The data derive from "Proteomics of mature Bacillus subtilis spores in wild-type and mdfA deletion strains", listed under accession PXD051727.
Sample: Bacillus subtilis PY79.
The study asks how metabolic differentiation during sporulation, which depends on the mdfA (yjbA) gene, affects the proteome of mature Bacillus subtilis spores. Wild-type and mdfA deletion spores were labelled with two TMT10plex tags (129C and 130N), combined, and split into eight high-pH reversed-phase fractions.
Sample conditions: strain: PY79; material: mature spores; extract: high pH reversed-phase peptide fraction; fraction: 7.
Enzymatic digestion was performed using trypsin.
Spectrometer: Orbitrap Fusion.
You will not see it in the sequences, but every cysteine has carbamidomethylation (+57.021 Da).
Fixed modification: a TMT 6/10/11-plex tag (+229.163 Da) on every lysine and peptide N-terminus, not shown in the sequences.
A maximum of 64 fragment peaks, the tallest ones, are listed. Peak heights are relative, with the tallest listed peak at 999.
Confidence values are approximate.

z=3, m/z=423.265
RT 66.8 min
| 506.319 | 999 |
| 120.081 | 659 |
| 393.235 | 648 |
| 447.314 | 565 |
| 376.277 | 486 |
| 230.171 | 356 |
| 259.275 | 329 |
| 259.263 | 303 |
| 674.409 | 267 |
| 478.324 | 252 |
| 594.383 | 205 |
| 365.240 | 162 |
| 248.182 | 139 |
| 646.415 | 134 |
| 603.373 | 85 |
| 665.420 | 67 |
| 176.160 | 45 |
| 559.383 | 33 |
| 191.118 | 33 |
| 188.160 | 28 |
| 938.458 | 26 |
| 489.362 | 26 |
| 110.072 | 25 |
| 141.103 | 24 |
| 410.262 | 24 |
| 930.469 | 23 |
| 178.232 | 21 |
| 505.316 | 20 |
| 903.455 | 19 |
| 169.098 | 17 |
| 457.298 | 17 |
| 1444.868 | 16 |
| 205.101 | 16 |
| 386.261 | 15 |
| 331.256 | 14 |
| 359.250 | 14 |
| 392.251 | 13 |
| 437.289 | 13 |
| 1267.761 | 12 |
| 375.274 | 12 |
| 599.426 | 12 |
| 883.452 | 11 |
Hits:
  YIPAFAK (confidence 0.99)
PTMs: only the fixed ones; Calculated monoisotopic mass: 1266.7742 Da; Matched intensity: 80%; Cleavages seen: 6 of 6; Protein match: Ribulose-phosphate 3-epimerase (rpe, O34557); Position in protein: 74-80; Taxon: Bacillus subtilis; Precursor neutral mass: 1266.773 Da; Order not shown by the fragments: none
Fragment ions: 120.08 is F immonium, 141.10 is internal-PA-CO, 169.10 is internal-PA, 230.17 is intact tag, 359.25 is y1-NH3, 365.24 is a1, 376.28 is y1, 393.24 is b1, 447.31 is y2, 478.32 is a2, 506.32 is b2, 594.38 is y3, 603.37 is b3, 646.42 is a4, 665.42 is y4, 674.41 is b4